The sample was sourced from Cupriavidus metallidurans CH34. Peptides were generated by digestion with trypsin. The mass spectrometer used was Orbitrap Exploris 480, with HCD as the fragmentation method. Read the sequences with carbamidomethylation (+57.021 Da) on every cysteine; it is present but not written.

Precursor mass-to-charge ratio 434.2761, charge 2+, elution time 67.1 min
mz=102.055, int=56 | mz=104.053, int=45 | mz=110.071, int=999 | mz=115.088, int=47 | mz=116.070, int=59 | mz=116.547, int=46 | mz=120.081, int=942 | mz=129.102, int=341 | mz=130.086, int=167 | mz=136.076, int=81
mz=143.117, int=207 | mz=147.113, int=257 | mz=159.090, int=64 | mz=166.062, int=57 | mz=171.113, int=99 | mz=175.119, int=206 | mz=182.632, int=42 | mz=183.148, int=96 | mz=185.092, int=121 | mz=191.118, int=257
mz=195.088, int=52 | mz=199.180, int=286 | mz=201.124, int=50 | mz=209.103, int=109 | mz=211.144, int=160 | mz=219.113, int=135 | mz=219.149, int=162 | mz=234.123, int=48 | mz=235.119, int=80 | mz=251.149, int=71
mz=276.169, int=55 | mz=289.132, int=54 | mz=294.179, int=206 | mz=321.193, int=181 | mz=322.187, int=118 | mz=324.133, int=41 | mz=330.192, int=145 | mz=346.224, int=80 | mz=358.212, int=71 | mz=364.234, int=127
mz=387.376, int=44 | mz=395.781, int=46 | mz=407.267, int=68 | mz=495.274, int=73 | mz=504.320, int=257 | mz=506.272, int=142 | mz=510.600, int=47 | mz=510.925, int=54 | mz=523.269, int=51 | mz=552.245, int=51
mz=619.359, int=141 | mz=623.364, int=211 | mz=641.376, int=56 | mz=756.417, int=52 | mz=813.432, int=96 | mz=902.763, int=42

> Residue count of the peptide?
A total of 7 residues.

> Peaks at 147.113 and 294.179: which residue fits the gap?
It works out to 147.066, which fits phenylalanine (F) (residue mass 147.068).

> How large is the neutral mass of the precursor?
Subtract 1.00728 from the m/z and multiply the result by 2: 866.538 Da.

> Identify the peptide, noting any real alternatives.
LIHPLFK
Reliability: 98%
Other contenders: none found

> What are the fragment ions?
immonium H (110.071); immonium F (120.081); y1-H2O (129.102); y1-NH3 (130.086); y1 (147.113); internal PL-CO (183.148); a2 (199.180); internal PL (211.144); internal HP (235.119); internal IH (251.149); y2-H2O (276.169); y2 (294.179); y5++ (321.193); b3-H2O (346.224); internal PLF (358.212); b3 (364.234); y3 (407.267); internal HPLF (495.274); y4 (504.320); y5 (641.376)

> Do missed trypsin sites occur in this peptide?
Zero missed sites.